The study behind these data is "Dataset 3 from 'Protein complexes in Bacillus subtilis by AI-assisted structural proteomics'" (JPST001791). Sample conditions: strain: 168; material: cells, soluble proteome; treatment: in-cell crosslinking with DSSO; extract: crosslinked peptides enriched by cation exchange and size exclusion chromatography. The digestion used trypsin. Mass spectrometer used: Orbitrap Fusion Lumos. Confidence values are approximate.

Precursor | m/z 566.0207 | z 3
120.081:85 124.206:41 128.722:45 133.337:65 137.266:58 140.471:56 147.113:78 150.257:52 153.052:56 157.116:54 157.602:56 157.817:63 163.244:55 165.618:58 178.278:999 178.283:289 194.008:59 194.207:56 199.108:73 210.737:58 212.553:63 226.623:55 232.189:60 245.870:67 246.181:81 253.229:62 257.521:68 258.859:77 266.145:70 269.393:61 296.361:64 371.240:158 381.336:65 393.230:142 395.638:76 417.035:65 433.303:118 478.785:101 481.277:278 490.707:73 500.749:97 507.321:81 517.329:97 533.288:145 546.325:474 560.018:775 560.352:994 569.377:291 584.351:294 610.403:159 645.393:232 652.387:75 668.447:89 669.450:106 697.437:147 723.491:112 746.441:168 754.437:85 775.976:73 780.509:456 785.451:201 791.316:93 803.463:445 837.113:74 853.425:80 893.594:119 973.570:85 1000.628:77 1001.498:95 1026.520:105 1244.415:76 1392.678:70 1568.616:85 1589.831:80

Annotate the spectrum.
y1 +K 147.113, y2 +V 246.181, y6 546.325, y7 +V 645.393, y8 +T 746.441, y9 +G 803.463, y11 +GL 973.570, b6 610.403, b7 +L 723.491, b8 +G 780.509, b9 +L 893.594, y9-H2O 785.451, y9-H2O++ 393.230, b11-H2O++ 517.329, precursor-H2O+++ 560.018, precursor-H2O+++ iso1 560.352

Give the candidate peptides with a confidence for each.
AIRVGLLGLGTVGSGVVK (confident)

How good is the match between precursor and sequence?
Referenced to the computed m/z of 566.0208, the error is -0.2 ppm.

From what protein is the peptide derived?
Homoserine dehydrogenase (hom, P19582), residues 3 to 20.

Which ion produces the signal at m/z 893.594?
m/z: 893.594 | Ion: b9 | Description: the first 9 residues (AIRVGLLGL), charge 1+